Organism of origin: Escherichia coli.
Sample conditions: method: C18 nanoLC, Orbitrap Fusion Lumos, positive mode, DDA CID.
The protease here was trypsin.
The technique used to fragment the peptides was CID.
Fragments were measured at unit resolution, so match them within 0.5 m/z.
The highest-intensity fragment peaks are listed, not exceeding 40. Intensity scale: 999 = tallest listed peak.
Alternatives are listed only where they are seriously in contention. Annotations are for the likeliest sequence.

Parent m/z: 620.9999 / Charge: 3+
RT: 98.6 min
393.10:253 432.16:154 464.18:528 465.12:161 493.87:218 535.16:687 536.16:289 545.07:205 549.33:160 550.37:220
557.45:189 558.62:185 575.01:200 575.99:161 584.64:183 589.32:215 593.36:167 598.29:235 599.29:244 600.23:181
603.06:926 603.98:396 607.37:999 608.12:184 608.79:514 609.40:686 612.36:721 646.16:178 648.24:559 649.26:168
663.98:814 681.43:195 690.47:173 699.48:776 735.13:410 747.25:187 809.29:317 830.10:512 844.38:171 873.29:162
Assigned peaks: 393.10: y(3), 464.18: y(4), 465.12: y(4) 13C, 493.87: b(11)++, 535.16: y(5), 536.16: y(5) 13C, 598.29: b(13)-H2O++, 607.37: b(13)++, 608.79: y(12)++, 646.16: b(7), 648.24: y(6), 649.26: y(6) 13C, 663.98: b(14)++, 690.47: b(15)-H2O++, 699.48: b(15)++, 735.13: b(16)++, 747.25: y(7), 830.10: y(17)++, 873.29: b(10)
Potential peptides:
- TTTGDGIVAGLQVLAAM[Oxidation]AR 99%
PTMs: oxidation on M17
Formula: C78H137N23O27S
Theoretical neutral mass: 1859.9775 Da
Matched intensity: 56%
Bond coverage: 9 of 18
Species: Escherichia coli
Neutral mass: 1859.978 Da